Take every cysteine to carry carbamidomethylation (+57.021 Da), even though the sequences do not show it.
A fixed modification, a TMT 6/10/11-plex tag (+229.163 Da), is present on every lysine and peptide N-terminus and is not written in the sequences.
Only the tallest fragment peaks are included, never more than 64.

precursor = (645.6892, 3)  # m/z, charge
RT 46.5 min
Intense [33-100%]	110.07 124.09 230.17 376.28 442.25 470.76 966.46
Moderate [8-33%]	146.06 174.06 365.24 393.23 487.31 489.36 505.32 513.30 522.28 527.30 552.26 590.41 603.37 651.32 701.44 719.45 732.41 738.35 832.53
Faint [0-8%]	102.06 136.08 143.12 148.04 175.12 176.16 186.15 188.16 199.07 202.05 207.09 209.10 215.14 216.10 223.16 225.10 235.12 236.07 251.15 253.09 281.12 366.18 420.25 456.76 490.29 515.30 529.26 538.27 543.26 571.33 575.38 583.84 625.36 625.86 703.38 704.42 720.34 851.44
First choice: YEESLDHLETLK, 99%
Modified residues: only the fixed ones | Molecular formula: C81[13C]8H141N17[15N]2O28 | Monoisotopic mass: 1934.0403 Da | Precursor mass error: +2.8 ppm | Backbone bonds with an ion: 11 of 11 | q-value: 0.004 | Species: Mus musculus | Neutral mass: 1934.046 Da | Order not shown by the fragments: none
Matched peaks: 110.07 imm H; 230.17 tag ion; 966.46 b(6); 376.28 y(1); 393.23 b(1); 590.41 y(3); 719.45 y(4); 552.26 b(7) 2+; 489.36 y(2); 738.35 b(4); 651.32 b(3); 832.53 y(5); 365.24 a(1); 522.28 b(2); 701.44 y(4)-H2O; 253.09 int. DH; 225.10 int. DH-CO; 136.08 imm Y; 851.44 b(5); 251.15 int. HL; 223.16 int. HL-CO; 720.34 b(4)-H2O; 543.26 b(7)-H2O 2+; 215.14 int. TL; 102.06 imm E; 366.18 int. LDH

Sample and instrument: The sample analysed here came from Mus musculus. The sample: strain: C57BL/6 background; material: tibialis anterior muscle; health: mixed: healthy and Duchenne muscular dystrophy models; time: 16 weeks of age; multiplexed genotypes: wild type, mdx, mdx52 (3 mice each); fraction: IEF fraction 38. The protease used was trypsin. Instrument and fragmentation method: Q Exactive, HCD.